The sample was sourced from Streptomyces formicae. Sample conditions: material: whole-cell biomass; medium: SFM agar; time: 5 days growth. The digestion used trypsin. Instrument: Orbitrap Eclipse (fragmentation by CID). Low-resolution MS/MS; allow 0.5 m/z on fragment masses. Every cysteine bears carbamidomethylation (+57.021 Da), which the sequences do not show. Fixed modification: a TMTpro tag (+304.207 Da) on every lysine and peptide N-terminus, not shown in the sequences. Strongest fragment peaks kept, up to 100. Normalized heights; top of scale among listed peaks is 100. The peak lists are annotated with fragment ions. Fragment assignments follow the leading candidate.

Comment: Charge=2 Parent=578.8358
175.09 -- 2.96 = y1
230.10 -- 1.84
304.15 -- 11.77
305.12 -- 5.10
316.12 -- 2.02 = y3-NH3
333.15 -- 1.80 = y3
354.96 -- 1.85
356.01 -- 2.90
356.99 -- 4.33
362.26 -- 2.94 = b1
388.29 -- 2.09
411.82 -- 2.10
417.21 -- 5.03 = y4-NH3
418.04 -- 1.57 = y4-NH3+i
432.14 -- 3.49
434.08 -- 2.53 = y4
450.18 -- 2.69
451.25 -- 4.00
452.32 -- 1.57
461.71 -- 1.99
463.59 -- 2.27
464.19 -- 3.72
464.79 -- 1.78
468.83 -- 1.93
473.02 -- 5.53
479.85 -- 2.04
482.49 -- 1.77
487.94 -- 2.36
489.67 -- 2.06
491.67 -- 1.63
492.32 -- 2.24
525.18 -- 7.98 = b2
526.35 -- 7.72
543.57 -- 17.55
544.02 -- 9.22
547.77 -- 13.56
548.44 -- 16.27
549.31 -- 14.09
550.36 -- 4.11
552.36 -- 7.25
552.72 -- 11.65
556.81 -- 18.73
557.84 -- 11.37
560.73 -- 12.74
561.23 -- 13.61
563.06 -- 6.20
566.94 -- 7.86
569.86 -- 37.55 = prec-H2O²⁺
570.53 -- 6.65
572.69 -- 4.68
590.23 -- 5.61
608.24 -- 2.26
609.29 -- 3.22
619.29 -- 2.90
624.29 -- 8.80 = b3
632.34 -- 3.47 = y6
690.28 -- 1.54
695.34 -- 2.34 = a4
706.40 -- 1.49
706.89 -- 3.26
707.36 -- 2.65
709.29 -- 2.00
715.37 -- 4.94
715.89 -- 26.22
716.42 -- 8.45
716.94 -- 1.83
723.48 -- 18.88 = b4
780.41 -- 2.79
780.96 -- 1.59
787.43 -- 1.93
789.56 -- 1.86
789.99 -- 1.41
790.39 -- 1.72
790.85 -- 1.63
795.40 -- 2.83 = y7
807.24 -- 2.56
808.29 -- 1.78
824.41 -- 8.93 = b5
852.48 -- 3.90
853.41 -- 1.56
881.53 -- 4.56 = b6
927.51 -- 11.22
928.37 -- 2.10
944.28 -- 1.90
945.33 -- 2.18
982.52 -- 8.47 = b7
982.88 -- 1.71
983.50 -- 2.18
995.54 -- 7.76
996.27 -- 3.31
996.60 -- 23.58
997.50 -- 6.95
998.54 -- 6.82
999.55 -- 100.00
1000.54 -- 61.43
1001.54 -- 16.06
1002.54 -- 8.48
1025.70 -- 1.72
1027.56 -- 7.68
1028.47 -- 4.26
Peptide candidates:
1. GYVVTGTR - 0.90
Modified residues: only the fixed ones | Formula: C45[13C]7H86N12[15N]2O15 | Precursor mass error: -0.2 ppm | Share of listed intensity explained: 17% | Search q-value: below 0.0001 | Precursor neutral mass: 1155.657 Da